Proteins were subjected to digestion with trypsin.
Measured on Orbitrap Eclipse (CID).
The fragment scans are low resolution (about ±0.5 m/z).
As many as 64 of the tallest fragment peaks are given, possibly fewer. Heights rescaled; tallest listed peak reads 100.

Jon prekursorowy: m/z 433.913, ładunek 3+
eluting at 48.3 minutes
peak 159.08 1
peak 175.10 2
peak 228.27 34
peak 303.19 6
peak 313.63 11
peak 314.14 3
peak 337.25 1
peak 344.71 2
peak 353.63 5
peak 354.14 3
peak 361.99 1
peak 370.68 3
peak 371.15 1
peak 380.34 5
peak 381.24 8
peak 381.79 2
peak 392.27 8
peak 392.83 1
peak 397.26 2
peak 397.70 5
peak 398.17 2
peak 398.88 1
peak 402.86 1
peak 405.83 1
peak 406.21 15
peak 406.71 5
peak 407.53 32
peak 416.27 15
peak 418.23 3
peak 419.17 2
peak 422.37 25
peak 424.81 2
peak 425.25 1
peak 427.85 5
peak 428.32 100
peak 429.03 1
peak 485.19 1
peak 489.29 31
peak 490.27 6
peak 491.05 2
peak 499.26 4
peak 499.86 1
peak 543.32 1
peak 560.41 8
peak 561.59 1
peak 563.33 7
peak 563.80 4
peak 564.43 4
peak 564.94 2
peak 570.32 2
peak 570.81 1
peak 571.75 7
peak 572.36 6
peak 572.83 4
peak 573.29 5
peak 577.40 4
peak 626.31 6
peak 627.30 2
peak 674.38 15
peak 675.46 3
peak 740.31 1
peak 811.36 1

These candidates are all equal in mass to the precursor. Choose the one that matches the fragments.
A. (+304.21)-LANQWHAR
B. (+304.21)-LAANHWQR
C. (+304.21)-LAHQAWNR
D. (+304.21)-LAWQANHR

Choice B ((+304.21)-LAANHWQR). Looking at matched b and y ions, we get 6 for A, 14 for B, 10 for C and 8 for D.

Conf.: 0.99
Fragment matches: 175.10 y1+; 303.19 y2+; 313.63 y4++; 370.68 y5++; 406.21 y6++ or b5++; 418.23 b1+; 489.29 y3+; 499.26 b6++; 560.41 b3+; 561.59 b3+ M+1; 563.33 b7++; 626.31 y4+; 627.30 y4+ M+1; 674.38 b4+; 675.46 b4+ M+1